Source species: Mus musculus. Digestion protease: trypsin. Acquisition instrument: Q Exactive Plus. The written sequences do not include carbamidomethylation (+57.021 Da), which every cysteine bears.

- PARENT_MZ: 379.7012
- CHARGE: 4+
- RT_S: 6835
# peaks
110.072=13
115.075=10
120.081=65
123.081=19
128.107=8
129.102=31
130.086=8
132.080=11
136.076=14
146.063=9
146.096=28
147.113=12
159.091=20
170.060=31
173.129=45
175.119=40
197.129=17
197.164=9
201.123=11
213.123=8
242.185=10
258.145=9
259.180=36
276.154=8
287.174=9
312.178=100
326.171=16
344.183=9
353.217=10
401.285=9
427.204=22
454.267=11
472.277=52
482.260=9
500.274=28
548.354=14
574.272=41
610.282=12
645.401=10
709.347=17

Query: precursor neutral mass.
1514.776 Da = 4 × (m/z − 1.00728).

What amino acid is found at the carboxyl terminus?
It is arginine (R).

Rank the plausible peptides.
#1 KLEEIESLFDHR (secure, 99%)

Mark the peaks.
175.119,y1+
312.178,y2+
427.204,y3+
574.272,y4+
344.183,y5++
242.185,b2+
500.274,b4+
353.217,b3-H2O+
482.260,b4-H2O+
472.277,a4+
173.129,internal SL-CO
201.123,internal SL
110.072,Imm-H
120.081,Imm-F

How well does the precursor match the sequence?
Computed m/z 379.7005, giving +1.8 ppm error.

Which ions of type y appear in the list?
y1, y2, y3, y4 and y5.